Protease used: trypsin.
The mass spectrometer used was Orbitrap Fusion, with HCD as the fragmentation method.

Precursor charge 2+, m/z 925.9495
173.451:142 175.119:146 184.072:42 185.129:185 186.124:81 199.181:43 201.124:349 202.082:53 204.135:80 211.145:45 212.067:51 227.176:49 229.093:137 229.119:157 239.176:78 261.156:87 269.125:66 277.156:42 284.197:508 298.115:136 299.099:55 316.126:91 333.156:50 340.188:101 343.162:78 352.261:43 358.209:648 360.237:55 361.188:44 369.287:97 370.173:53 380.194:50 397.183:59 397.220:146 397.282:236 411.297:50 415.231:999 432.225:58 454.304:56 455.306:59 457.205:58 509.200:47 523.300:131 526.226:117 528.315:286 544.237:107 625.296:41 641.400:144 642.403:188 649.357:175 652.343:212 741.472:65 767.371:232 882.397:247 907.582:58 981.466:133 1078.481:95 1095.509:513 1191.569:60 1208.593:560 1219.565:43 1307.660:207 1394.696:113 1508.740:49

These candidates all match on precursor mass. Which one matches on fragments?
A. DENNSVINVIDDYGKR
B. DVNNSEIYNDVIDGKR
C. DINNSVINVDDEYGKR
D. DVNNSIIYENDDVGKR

Answer: C

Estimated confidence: secure, 99%
Marked peaks: 175.119 is y1, 201.124 is a2, 229.119 is b2, 298.115 is internal NNS-H2O, 316.126 is internal NNS, 343.162 is b3, 360.237 is y3, 457.205 is b4, 523.300 is y4, 526.226 is b5-H2O, 544.237 is b5, 625.296 is b6-H2O, 652.343 is y5, 767.371 is y6, 882.397 is y7, 981.466 is y8, 1078.481 is y9-NH3, 1095.509 is y9, 1191.569 is y10-NH3, 1208.593 is y10, 1307.660 is y11, 1394.696 is y12, 1508.740 is y13